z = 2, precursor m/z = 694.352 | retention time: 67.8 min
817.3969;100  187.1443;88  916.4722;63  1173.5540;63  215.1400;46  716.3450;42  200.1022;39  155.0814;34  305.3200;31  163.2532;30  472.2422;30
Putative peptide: TLEQVTAHFEGR (0.90)
Mods: none | Chemical formula: C60H94N18O20 | Monoisotopic mass: 1386.6892 Da | Matched intensity: 76% | Backbone bonds with an ion: 4 of 11 | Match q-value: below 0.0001 | Source protein: Solute carrier family 2, facilitated glucose transporter member 8 (Slc2a8, Q9JIF3) | Residues: 466-477 | Organism: Mus musculus | Neutral mass: 1386.689 Da | Order not shown by the fragments: T1-L2, E3-Q4, A7-R12
Peak annotations: {"817.40": "y7", "187.14": "a2", "916.47": "y8", "1173.55": "y10", "215.14": "b2", "716.35": "y6", "472.24": "b4"}

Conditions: Sample organism: Mus musculus. Digestion of the proteins employed trypsin. MS2 spectra: HCD, acquired on Orbitrap Exploris 480.